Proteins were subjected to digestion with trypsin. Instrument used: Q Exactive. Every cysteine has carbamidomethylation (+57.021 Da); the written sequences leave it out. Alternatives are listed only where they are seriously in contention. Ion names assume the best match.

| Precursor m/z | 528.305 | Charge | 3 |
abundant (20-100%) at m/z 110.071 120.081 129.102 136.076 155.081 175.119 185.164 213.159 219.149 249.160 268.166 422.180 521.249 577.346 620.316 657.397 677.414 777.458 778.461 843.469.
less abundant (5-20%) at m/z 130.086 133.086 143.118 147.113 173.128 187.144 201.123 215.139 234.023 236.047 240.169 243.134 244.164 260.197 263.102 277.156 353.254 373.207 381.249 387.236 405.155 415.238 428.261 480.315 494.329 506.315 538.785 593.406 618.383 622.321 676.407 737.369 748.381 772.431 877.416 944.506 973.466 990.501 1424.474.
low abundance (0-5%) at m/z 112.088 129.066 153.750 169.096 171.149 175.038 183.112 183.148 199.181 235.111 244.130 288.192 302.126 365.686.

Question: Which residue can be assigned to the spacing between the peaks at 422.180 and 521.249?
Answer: With a residue mass of 99.068, valine (V) matches the gap of 99.069.

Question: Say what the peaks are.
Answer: 521.249 (y4); 175.119 (y1); 185.164 (a2); 213.159 (b2); 268.166 (LPG internal); 620.316 (y5); 422.180 (y3); 381.249 (LPGI internal); 748.381 (y6); 593.406 (b6); 990.501 (y8); 877.416 (y7); 480.315 (b5); 973.466 (y8-NH3); 405.155 (y3-NH3); 365.686 (y6-H2O^2+); 112.088 (R-NH3 immonium)

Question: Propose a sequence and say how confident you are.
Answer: LVLPGILEQVVSCR
Confidence in the match: confident, 99%

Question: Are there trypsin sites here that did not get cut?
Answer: None present.